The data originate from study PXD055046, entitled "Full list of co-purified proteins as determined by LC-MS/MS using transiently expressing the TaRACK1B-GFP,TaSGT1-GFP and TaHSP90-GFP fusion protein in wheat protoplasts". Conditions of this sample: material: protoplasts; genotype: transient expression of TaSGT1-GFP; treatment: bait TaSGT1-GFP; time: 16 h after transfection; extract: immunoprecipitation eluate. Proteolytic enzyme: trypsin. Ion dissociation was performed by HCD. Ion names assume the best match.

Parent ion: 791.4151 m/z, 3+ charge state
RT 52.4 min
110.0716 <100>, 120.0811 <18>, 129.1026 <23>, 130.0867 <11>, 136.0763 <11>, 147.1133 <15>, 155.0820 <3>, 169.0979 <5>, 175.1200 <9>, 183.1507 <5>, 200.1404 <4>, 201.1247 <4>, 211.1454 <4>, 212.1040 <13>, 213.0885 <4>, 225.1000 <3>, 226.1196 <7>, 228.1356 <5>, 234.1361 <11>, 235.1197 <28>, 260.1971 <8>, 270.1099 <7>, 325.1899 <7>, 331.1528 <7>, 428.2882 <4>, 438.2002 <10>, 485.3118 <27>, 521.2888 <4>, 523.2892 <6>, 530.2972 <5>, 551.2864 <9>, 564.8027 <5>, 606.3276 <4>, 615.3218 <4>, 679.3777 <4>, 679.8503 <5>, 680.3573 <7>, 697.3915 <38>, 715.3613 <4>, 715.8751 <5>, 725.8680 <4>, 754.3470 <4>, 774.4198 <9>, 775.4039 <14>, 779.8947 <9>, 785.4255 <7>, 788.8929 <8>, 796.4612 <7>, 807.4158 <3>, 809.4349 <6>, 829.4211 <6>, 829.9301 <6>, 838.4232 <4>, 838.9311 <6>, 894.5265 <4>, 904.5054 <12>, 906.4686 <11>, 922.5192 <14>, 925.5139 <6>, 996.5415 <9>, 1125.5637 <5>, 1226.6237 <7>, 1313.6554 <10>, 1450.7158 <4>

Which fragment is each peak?
y1 147.1133, y2 260.1971, y4 428.2882, y5 485.3118, y7 697.3915, y8 796.4612, y9 925.5139, y10 996.5415, y11 1125.5637, y12 1226.6237, y13 1313.6554, y14 1450.7158, y14²⁺ 725.8680, b2 235.1197, b7 809.4349, b8 922.5192, b9²⁺ 530.2972, b14²⁺ 788.8929, b15²⁺ 838.4232, y1-H2O 129.1026, y1-NH3 130.0867, y7-H2O 679.3777, y7-NH3 680.3573, b3-H2O 331.1528, b8-H2O 904.5054, b9-H2O²⁺ 521.2888, b10-H2O²⁺ 564.8027, b11-H2O²⁺ 615.3218, b12-H2O²⁺ 679.8503, b13-H2O²⁺ 715.3613, b14-H2O²⁺ 779.8947, b15-H2O²⁺ 829.4211, a8 894.5265, internal-GP 155.0820, internal-PA 169.0979, internal-NI-CO 200.1404, internal-LS 201.1247, internal-PN 212.1040, internal-PD 213.0885, internal-HS 225.1000, internal-GPA 226.1196, internal-NI 228.1356, internal-PDG 270.1099, internal-PNI 325.1899, internal-PDGPA 438.2002, internal-PDGPAI 551.2864, immonium H 110.0716, immonium F 120.0811, b15-H2O²⁺ M+1 829.9301, b15²⁺ M+1 838.9311

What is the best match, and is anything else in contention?
1. HPNILSFLHSTEAEVPDGPAIK - 0.99